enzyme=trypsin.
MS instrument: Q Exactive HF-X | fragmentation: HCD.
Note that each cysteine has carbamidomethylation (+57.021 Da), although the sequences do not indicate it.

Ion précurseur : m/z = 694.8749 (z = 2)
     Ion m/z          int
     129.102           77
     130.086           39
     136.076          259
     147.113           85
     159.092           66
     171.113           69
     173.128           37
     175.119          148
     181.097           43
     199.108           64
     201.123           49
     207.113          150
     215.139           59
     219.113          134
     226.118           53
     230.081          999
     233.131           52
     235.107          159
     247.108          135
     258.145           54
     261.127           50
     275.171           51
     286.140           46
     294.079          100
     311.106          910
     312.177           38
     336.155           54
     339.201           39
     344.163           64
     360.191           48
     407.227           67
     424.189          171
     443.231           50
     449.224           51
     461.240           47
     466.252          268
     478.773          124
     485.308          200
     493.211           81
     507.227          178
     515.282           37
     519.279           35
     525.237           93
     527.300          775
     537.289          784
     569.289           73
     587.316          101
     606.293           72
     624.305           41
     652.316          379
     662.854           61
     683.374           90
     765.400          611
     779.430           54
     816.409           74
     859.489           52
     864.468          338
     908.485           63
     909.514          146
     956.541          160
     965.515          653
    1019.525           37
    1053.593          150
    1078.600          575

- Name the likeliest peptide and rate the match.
  * SFTPPSSTVPIQK, high, 99%

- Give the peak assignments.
  y1-H2O (129.102); y1-NH3 (130.086); y1 (147.113); a2 (207.113); b2 (235.107); y2-NH3 (258.145); y2 (275.171); b3 (336.155); y9++ (478.773); y4 (485.308); y10++ (527.300); y8 (859.489); y9 (956.541); y10 (1053.593)
Looks chimeric with: SEVRPLLNPPAPQPAPSPSK, charge 3, m/z 694.72; its peaks: y5 (515.282); y7 (683.374); y9 (908.485); b8 (909.514)